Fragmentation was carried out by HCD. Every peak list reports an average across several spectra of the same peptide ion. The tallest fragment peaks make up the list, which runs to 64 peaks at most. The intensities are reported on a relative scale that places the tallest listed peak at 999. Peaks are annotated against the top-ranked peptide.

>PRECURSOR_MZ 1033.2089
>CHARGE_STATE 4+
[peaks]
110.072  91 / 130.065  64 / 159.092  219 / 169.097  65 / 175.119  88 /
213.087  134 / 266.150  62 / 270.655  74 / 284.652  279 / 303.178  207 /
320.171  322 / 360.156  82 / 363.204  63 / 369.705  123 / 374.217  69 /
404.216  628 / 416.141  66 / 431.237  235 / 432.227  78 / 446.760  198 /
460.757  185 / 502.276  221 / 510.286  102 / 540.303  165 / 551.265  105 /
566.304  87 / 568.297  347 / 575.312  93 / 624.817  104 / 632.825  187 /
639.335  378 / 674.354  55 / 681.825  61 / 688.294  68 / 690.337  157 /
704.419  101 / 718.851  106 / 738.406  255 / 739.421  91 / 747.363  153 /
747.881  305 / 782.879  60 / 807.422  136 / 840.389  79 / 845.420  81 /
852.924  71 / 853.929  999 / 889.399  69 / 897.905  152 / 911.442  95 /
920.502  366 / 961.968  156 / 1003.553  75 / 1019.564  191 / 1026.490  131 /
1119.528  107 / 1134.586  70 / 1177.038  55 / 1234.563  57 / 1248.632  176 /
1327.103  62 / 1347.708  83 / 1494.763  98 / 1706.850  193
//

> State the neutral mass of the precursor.
Computed: 4128.806 Da. Method: (m/z − 1.00728) × 4.

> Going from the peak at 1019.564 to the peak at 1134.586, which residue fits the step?
The residue mass of aspartate (D) is 115.027, which matches the gap of 115.022.

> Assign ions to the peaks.
y1 = 175.119, y3 = 432.227, y4 = 704.419, y6 = 920.502, y6^2 = 460.757, y7 = 1019.564, y7^2 = 510.286, y8 = 1134.586, y9 = 1248.632, y9^2 = 624.817, y10 = 1347.708, y10^2 = 674.354, y11 = 1494.763, y11^2 = 747.881, y13 = 1706.850, y13^2 = 853.929, y14^2 = 911.442, y15^2 = 961.968, y16^2 = 1026.490, y18^2 = 1177.038, y19^2 = 1234.563, y22^2 = 1327.103, b2 = 303.178, b3 = 374.217, b4 = 431.237, b5 = 568.297, b5^2 = 284.652, b6 = 639.335, b6^2 = 320.171, b7 = 738.406, b7^2 = 369.705, b10 = 1119.528, y13-NH3^2 = 845.420, b8-H3PO4 = 807.422, b8-H3PO4^2 = 404.216, b10-H2O^2 = 551.265, b11-H3PO4^2 = 575.312, b12-H3PO4^2 = 632.825, b13-H3PO4^2 = 690.337, b14-H3PO4^2 = 718.851, b15-H3PO4^2 = 747.363, b16-H3PO4^2 = 782.879, b17-H3PO4^2 = 840.389, b18-H3PO4^2 = 897.905, a5 = 540.303, int. DP = 213.087, int. PDF = 360.156, int. QDDG = 416.141, int. PDFVND = 688.294, imm. H = 110.072, imm. W = 159.092, b7+i = 739.421

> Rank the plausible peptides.
(+144.10)-ASAGHAVS(+79.97)ITQDDGGADDWETDPDFVNDVSEK(+144.10)EQR (confidence 0.95)

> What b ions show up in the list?
b2, b3, b4, b5, b6, b7 and b10.

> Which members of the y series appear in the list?
y1, y3, y4, y6, y7, y8, y9, y10, y11, y13, y14, y15, y16, y18, y19 and y22.